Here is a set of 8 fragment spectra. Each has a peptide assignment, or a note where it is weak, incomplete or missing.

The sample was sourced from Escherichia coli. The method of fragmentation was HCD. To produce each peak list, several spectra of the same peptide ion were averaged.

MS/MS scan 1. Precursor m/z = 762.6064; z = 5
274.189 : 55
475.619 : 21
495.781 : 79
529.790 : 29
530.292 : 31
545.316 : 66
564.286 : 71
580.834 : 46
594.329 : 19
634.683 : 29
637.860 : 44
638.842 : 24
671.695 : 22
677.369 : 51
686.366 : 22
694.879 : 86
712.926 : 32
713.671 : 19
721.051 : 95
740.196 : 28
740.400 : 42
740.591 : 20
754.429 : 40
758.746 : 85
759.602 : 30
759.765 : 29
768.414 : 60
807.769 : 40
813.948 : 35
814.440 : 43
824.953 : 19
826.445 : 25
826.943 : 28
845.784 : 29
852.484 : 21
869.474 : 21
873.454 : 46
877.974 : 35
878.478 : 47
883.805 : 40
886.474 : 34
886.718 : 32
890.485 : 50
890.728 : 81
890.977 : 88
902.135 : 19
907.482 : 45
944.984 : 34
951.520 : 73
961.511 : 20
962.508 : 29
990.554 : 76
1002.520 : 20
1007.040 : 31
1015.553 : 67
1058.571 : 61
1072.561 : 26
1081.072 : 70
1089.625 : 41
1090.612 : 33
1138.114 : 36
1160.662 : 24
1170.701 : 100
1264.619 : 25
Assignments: 274.189 -> y2, 475.619 -> y12^3, 495.781 -> b10^2, 545.316 -> b11^2, 580.834 -> b12^2, 634.683 -> y16^3, 637.860 -> b13^2, 677.369 -> y17^3, 686.366 -> b14-NH3^2, 694.879 -> b14^2, 712.926 -> y12^2, 721.051 -> y18^3, 758.746 -> y19^3, 768.414 -> b15^2, 807.769 -> y20^3, 813.948 -> y14^2, 814.440 -> y14^2+i, 824.953 -> b16^2, 845.784 -> y21^3, 869.474 -> y15-NH3^2, 883.805 -> y22^3, 907.482 -> y23^3, 951.520 -> y16^2, 990.554 -> b10, 1007.040 -> y17-NH3^2, 1015.553 -> y17^2, 1081.072 -> y18^2, 1089.625 -> b11, 1090.612 -> b11+i, 1160.662 -> b12
Proposed peptides: {"LHALRVDGGAVANNFLMQFQSDILGTRVERPEVR": "90%"}
Share of listed intensity explained: 54%
Protein match: Glycerol kinase (glpK, P0A6F3)
Location: 404-437

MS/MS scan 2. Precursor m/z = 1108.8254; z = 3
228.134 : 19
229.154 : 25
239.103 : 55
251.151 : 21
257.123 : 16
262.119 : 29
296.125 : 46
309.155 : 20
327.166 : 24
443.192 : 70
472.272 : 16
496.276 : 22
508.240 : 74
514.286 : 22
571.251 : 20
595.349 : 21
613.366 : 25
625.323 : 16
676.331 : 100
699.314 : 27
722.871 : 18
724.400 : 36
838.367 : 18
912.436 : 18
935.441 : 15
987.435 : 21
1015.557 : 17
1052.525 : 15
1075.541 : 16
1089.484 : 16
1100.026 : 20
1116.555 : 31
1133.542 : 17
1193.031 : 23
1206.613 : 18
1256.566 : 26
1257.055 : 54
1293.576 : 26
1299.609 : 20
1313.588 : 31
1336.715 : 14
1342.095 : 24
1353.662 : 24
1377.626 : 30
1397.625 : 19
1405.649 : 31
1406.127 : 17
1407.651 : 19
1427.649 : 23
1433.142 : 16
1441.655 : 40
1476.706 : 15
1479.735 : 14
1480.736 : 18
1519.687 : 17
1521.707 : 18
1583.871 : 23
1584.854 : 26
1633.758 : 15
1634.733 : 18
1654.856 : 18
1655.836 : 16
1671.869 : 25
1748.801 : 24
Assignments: 239.103 -> y2, 257.123 -> int. GAGA, 262.119 -> int. FGG, 296.125 -> y3, 443.192 -> y4, 571.251 -> y6, 699.314 -> y8, 987.435 -> b8, 1193.031 -> b21^2, 1257.055 -> b22^2, 1313.588 -> b23^2, 1342.095 -> b24^2, 1377.626 -> b25^2, 1397.625 -> b26-NH3^2, 1405.649 -> b12, 1406.127 -> b26^2, 1433.142 -> b27-NH3^2, 1441.655 -> b27^2, 1519.687 -> b13, 1633.758 -> b14, 1748.801 -> b15
Proposed peptides: {"LGWSQYHDTGFINNN(deam)GPTHEN(deam)QLGAGAFGGY": "30%", "LGWSQYHDTGFINN(deam)N(deam)GPTHENQLGAGAFGGY": "25%", "LGWSQYHDTGFINN(deam)NGPTHEN(deam)QLGAGAFGGY": "15%", "LGWSQYHDTGFIN(deam)NN(deam)GPTHENQLGAGAFGGY": "10%"}
The peaks do not settle the modification site.

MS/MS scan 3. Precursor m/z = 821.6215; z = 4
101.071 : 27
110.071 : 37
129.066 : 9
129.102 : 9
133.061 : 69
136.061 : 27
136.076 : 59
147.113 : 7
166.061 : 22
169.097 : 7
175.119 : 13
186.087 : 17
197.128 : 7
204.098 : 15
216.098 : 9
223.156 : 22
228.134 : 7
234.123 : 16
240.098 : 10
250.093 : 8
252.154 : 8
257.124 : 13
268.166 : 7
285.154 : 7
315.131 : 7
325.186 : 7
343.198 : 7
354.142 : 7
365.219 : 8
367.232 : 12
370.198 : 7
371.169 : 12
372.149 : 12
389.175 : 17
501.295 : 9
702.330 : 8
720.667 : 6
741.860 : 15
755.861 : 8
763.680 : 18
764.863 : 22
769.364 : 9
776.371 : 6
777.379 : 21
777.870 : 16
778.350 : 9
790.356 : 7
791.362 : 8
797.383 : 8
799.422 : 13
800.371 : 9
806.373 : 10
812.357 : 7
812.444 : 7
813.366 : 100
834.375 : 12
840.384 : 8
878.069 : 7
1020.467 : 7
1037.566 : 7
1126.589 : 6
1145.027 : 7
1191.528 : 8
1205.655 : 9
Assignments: 101.071 -> Q immonium, 110.071 -> H immonium, 133.061 -> y1, 136.076 -> Y immonium, 186.087 -> y2-H2O, 204.098 -> y2, 223.156 -> a2, 257.124 -> int. QGA, 285.154 -> int. VQG, 315.131 -> int. GEQ, 370.198 -> b3-H2O, 371.169 -> y4-H2O, 372.149 -> y4-NH3, 389.175 -> y4, 501.295 -> b4, 720.667 -> b19^3, 763.680 -> b20^3, 797.383 -> b13^2, 806.373 -> b21^3, 812.444 -> b7-CH4SO, 1126.589 -> b9, 1145.027 -> b20^2
Proposed peptides: {"LHHIM(ox)LDIHHAC(cam)VEHGGEGEQTN(deam)YVQGAN": "90%"}
Share of listed intensity explained: 43%
Protein match: NADP-specific glutamate dehydrogenase (gdhA, P00370)
Location: 402-430

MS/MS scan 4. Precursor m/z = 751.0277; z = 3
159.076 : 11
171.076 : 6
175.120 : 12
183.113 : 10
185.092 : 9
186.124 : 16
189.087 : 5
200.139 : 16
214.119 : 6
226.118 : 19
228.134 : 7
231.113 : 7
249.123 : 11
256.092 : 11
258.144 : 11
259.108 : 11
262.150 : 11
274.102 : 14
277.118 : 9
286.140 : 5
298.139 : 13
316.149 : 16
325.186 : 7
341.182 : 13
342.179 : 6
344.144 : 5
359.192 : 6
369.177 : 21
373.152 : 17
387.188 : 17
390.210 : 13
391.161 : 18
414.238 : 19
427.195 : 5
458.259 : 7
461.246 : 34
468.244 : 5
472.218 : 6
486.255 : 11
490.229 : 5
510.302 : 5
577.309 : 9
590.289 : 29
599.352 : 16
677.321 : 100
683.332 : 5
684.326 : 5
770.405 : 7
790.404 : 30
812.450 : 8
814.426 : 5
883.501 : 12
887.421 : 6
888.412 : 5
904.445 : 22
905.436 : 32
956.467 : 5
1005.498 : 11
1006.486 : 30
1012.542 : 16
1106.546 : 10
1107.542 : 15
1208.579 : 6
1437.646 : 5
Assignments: 159.076 -> int. SA, 175.120 -> y1, 200.139 -> int. NL-CO, 228.134 -> int. NL, 256.092 -> int. DSA-H2O, 258.144 -> int. SAV, 262.150 -> y2, 274.102 -> int. DSA, 298.139 -> b3-H2O, 316.149 -> b3, 359.192 -> a4, 369.177 -> b4-H2O, 387.188 -> b4, 390.210 -> y3, 458.259 -> a5, 461.246 -> y4, 468.244 -> b5-H2O, 486.255 -> b5, 590.289 -> y5, 677.321 -> y6, 683.332 -> b7-H2O, 684.326 -> b7-NH3, 790.404 -> y7, 814.426 -> b8, 887.421 -> y8-H2O, 888.412 -> y8-NH3, 905.436 -> y8, 1006.486 -> y9, 1107.542 -> y10, 1208.579 -> y11, 1437.646 -> y13
Proposed peptides: {"LDSAVTNLN(deam)NTTTN(deam)LSEAQSR": "45%", "LDSAVTNLNN(deam)TTTN(deam)LSEAQSR": "40%", "LDSAVTNLN(deam)N(deam)TTTNLSEAQSR": "10%"}
The peaks do not settle the modification site.
Protein match: Flagellin (fliC, P04949)
Location: 435-455

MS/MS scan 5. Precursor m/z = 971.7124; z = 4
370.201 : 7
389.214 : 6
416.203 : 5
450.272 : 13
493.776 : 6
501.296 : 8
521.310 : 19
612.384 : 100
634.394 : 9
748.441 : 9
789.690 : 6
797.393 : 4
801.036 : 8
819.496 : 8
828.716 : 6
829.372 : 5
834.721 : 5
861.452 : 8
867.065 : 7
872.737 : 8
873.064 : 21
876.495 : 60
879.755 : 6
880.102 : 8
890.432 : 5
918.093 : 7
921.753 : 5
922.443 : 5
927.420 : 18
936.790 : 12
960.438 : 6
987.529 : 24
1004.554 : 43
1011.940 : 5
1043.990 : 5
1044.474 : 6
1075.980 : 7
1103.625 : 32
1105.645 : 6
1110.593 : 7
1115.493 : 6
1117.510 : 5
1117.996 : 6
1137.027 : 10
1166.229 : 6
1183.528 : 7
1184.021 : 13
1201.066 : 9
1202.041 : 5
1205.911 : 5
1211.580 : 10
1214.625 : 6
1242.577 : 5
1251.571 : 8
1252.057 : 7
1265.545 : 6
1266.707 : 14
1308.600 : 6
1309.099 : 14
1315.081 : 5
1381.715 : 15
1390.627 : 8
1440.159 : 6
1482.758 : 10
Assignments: 370.201 -> b3-H2O, 389.214 -> int. IAGF, 450.272 -> y4, 501.296 -> b4, 521.310 -> y5, 634.394 -> y6, 748.441 -> y7, 797.393 -> y15-H2O^2, 876.495 -> y9, 890.432 -> y17-H2O^2, 922.443 -> b15^2, 987.529 -> y10-NH3, 1004.554 -> y10, 1043.990 -> b18^2, 1103.625 -> y11, 1110.593 -> b9, 1137.027 -> b20^2, 1166.229 -> y32^3, 1252.057 -> b22^2, 1381.715 -> y13, 1482.758 -> y14
Proposed peptides: {"LHHIMLDIHHAC(cam)VEHGGEGEQ(deam)TN(deam)YVQGANIAGFVK": "99%"}
Share of listed intensity explained: 42%
Protein match: NADP-specific glutamate dehydrogenase (gdhA, P00370)
Location: 402-436

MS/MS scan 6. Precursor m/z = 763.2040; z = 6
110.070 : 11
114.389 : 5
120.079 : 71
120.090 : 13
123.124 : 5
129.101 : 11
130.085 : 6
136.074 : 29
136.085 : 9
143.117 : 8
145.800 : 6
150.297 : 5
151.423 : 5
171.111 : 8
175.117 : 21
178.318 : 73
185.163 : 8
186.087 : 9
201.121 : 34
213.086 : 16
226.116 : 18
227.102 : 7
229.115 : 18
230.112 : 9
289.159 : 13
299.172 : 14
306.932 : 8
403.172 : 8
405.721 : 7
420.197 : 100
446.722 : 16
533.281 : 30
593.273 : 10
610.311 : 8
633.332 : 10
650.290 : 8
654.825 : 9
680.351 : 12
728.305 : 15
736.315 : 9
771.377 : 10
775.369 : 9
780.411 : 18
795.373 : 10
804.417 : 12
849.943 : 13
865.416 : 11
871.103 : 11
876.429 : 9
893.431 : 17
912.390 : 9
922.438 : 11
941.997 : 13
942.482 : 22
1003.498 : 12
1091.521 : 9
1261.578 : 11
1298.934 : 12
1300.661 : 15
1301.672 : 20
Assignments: 110.070 -> H immonium, 120.079 -> F immonium, 136.074 -> Y immonium, 175.117 -> y1, 289.159 -> y2, 403.172 -> y3-NH3, 420.197 -> y3, 446.722 -> y7^2, 533.281 -> y4, 680.351 -> y5, 795.373 -> y6, 922.438 -> b25^3, 1003.498 -> y17^2, 1298.934 -> b35^3
Proposed peptides: {"LAC(cam)LGFSADLVMQSFC(cam)HTAAYPKPVDVNTHHTLPDFIMNR": "60%"}

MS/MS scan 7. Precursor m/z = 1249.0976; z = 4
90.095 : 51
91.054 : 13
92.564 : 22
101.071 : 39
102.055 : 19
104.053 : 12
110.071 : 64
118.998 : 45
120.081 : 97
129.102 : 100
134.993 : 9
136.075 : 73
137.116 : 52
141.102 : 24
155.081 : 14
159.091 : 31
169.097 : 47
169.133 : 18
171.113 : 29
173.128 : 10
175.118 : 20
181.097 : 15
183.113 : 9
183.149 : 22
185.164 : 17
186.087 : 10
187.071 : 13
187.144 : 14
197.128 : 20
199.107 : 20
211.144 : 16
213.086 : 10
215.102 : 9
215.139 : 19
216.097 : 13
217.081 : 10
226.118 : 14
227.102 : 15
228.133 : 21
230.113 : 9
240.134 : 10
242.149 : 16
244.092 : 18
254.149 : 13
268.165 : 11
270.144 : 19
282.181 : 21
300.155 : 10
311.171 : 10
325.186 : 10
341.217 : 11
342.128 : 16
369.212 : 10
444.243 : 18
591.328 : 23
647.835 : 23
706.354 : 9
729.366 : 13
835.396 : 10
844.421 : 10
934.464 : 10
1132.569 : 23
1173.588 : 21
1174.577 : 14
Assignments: 101.071 -> Q immonium, 102.055 -> E immonium, 110.071 -> H immonium, 120.081 -> F immonium, 136.075 -> Y immonium, 175.118 -> y1, 211.144 -> b2-NH3, 444.243 -> b4, 591.328 -> y5, 647.835 -> b12^2, 706.354 -> y6, 729.366 -> b13^2, 835.396 -> y7, 934.464 -> y8
Proposed peptides: {"KVTDGVVTDEIHYLSAIEEGNYVIAQANSN(deam)LDEEGHFVEDLVTCR": "20%", "KVTDGVVTDEIHYLSAIEEGN(deam)YVIAQANSNLDEEGHFVEDLVTCR": "20%", "KVTDGVVTDEIHYLSAIEEGNYVIAQAN(deam)SNLDEEGHFVEDLVTCR": "15%"}
The peaks do not settle the modification site.

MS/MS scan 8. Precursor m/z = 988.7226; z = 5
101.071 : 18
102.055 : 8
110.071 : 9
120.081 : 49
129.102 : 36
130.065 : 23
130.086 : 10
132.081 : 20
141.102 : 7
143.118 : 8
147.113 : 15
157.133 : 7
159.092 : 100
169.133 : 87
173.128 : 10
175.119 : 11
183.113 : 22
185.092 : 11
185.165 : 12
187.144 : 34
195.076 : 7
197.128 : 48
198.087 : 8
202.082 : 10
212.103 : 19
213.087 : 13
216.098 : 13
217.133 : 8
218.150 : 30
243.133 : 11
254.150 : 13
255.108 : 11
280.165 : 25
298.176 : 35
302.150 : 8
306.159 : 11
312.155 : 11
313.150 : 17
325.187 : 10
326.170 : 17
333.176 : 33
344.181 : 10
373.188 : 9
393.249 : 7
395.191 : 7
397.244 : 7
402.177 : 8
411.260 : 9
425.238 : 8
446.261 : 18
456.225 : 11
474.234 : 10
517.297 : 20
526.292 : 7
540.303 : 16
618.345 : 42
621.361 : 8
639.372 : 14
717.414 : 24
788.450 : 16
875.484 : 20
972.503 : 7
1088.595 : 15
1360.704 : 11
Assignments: 101.071 -> Q immonium, 102.055 -> E immonium, 110.071 -> H immonium, 120.081 -> F immonium, 129.102 -> y1-H2O, 130.086 -> y1-NH3, 147.113 -> y1, 159.092 -> W immonium, 169.133 -> int. PV-CO, 185.092 -> int. DP-CO, 197.128 -> int. PV, 198.087 -> int. NT-H2O, 202.082 -> int. NS, 213.087 -> int. DP, 216.098 -> int. NT, 218.150 -> y2, 243.133 -> int. LE, 298.176 -> a3, 302.150 -> int. PFG, 312.155 -> int. DPV, 326.170 -> b3, 333.176 -> y3, 344.181 -> int. TLE, 373.188 -> int. PFGA, 397.244 -> a4, 411.260 -> int. PVTL, 425.238 -> b4, 446.261 -> y4, 474.234 -> int. PFGAT, 517.297 -> y5, 526.292 -> b5, 540.303 -> b10-NH3^2, 618.345 -> y6, 621.361 -> b6-H2O, 639.372 -> b6, 717.414 -> y7, 788.450 -> y8, 875.484 -> y9, 972.503 -> y10-NH3, 1088.595 -> y11, 1360.704 -> y14
Proposed peptides: {"LDPVTLEVTKAIHNDLKPFGATINNTTQTLWFGNTVNSAVTAIDAK": "90%"}
Share of listed intensity explained: 73%